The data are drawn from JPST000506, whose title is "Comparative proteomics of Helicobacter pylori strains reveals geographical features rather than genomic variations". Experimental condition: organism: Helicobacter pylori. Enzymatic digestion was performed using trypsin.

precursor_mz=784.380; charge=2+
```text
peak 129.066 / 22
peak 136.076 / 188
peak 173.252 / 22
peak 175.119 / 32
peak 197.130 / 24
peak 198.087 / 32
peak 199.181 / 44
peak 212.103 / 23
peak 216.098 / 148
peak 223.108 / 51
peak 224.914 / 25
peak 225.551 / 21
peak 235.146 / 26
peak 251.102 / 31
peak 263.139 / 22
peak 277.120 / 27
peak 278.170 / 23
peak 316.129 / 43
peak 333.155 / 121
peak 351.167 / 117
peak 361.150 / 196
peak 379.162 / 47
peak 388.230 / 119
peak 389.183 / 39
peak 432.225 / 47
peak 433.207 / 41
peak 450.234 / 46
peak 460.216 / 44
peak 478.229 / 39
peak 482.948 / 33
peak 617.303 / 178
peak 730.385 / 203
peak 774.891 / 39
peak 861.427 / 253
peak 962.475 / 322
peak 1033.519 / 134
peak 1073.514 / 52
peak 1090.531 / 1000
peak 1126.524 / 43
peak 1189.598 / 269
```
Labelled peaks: 175.119 [y1 +R]; 388.230 [y3 +NV]; 617.303 [y5 +ND]; 730.385 [y6 +I]; 861.427 [y7 +M]; 962.475 [y8 +T]; 1033.519 [y9 +A]; 1090.531 [y10 +G]; 1189.598 [y11 +V]; 129.066 [b2 +GA]; 216.098 [b3 +S]; 379.162 [b4 +Y]; 478.229 [b5 +V]; 1073.514 [y10-17]; 198.087 [b3-18]; 361.150 [b4-18]; 460.216 [b5-18]; 351.167 [a4]; 450.234 [a5]; 223.108 [int(SY-28)]; 235.146 [int(YV-28)]; 251.102 [int(SY)]; 263.139 [int(YV)]; 136.076 [imm Y]
Match: GASYVGATMINDNVR
Conf.: 99%
Molecular formula: C65H106N20O23S
Backbone bonds with an ion: 11 of 14
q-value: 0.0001
Precursor neutral mass: 1566.745 Da
Residues whose order the peaks leave open: G1-A2, N11-D12, N13-V14